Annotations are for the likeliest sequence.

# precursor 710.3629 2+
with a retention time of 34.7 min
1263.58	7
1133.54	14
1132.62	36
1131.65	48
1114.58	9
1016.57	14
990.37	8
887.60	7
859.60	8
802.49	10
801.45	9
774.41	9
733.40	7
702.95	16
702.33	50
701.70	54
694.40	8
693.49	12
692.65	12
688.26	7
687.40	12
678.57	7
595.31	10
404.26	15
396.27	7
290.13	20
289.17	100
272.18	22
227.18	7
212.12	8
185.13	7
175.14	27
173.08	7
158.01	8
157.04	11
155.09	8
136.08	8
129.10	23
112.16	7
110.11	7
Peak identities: a1 = 129.10, y1-H2O = 157.04, y1 = 175.14, b2-NH3 = 227.18, y2-NH3 = 272.18, y2 = 289.17, y3 = 404.26, b7 = 687.40, b7 isotope = 688.26, precursor-H2O^2+ = 701.70, precursor-NH3^2+ = 702.33, y6 = 733.40, b8 = 774.41, b9 = 887.60, y9 = 990.37, b10 = 1016.57, b11-NH3 = 1114.58, b11 = 1131.65, b11 isotope = 1132.62, y12 = 1263.58
Top candidate: RSSVSGISLEDNR
Reliability: almost certain, 99%
Competing matches: none found
Calculated mass: 1418.7114 Da | Precursor mass error: -0.1 ppm | Explained intensity: 71% | Species: Mus musculus | Precursor neutral mass: 1418.711 Da

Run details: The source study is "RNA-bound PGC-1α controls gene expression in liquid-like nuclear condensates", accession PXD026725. This sample is of Mus musculus origin. Proteolysis: trypsin. Fragment tolerance: 0.5 m/z.